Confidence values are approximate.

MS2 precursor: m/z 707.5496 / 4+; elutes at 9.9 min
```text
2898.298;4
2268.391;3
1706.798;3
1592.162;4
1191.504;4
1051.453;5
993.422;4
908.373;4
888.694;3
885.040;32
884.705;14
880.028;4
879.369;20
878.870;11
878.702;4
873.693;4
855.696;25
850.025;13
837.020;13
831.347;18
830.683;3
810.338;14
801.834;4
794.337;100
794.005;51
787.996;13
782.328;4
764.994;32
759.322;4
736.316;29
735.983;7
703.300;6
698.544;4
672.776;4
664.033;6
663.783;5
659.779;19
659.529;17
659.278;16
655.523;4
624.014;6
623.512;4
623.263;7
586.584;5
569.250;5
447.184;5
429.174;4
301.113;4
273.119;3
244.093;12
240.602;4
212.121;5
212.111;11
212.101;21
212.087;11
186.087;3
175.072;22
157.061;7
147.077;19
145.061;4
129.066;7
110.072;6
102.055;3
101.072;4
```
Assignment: SSSGQSSGYTQHGSGSGHSSSYEQHGSR picked at isotope +1, probability 90%
Intensity explained: 52% | Cleavages seen: 8 of 27 | Organism: Homo sapiens
Ions assigned: 569.250 [y10^2], 810.338 [y16^2], 878.870 [y17^2], 993.422 [y19^2], 735.983 [y21^3], 764.994 [y22^3], 794.005 [y23^3], 663.783 [y26^4], 175.072 [b2], 447.184 [b5], 801.834 [y16-17^2], 157.061 [b2-18], 244.093 [b3-18], 301.113 [b4-18], 429.174 [b5-18], 147.077 [a2], 273.119 [SGQ internal], 101.072 [immonium Q], 102.055 [immonium E], 110.072 [immonium H], 664.033 [y26^4 isotope], 736.316 [y21^3 isotope], 794.337 [y23^3 isotope], 879.369 [y17^2 isotope]

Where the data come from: Source organism: Homo sapiens. Experimental condition: strain: U2OS; material: cells; method: Q Exactive HF; fraction: F2. The sample was digested using trypsin. Fragmentation | HCD.